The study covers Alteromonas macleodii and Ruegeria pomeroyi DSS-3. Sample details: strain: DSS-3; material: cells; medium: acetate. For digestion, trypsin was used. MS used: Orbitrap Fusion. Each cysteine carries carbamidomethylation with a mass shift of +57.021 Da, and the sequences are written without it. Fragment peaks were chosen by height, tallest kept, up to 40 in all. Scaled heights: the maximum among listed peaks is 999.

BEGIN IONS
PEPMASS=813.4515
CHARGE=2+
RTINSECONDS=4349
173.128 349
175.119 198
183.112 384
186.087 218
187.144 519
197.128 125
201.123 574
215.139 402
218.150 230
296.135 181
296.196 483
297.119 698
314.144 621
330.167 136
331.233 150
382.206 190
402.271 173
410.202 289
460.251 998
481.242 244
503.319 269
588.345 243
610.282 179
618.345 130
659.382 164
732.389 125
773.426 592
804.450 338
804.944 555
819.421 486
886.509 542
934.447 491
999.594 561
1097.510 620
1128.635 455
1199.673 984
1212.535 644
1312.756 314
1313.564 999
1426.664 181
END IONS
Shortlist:
1) QGQIAELINAKPTSR: secure, 99%
Theoretical neutral mass: 1624.8897 Da; Mass error: -0.8 ppm; Explained intensity: 52%; Bonds covered: 11 of 14; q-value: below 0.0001; Protein: Chromosome partition protein Smc (smc, Q5LNH7); Position in protein: 146-160; Taxon: Ruegeria pomeroyi; Order taken from the database: Q1-G2, P12-S14
Fragment annotation: y1 175.119; b2 186.087; b3-H2O 296.135; b3-NH3 297.119; b3 314.144; b4-NH3 410.202; y4 460.251; b5-NH3 481.242; y5 588.345; b6-NH3 610.282; y6 659.382; y7 773.426; precursor-H2O++ 804.450; precursor-NH3++ 804.944; y8 886.509; y9 999.594; y10 1128.635; y11 1199.673; y12 1312.756
Probably co-isolated: VTITDYDSNDTALAK, charge 2, m/z 813.89; its peaks: b2 201.123; y2 218.150; y3 331.233; y4 402.271; y5 503.319; y6 618.345; y7 732.389; y8 819.421; y9 934.447; y10 1097.510; y11 1212.535; y13 1426.664